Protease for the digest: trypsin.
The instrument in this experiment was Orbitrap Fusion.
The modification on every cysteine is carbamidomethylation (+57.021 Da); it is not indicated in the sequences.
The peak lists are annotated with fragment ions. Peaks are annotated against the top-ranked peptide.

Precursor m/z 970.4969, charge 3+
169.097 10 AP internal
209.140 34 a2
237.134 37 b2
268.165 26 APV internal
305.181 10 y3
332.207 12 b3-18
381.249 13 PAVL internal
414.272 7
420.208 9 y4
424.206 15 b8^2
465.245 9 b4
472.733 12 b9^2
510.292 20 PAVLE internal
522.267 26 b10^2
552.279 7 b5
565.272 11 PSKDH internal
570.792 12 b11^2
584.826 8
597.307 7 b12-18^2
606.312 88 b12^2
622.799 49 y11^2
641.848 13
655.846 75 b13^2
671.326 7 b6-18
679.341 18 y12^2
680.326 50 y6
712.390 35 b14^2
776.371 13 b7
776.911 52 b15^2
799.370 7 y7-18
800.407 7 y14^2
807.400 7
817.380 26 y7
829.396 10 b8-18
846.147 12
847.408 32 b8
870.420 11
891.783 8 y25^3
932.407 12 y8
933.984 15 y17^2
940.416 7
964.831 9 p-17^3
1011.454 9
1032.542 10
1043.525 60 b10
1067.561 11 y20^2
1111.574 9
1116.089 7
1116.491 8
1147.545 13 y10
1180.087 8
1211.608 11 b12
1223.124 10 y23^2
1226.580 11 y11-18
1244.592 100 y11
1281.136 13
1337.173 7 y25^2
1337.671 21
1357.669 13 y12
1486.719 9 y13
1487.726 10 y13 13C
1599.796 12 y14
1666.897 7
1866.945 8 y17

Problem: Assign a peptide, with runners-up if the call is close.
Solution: HVIDSHSAPVPAVLEIPSKDHPYDASK 99%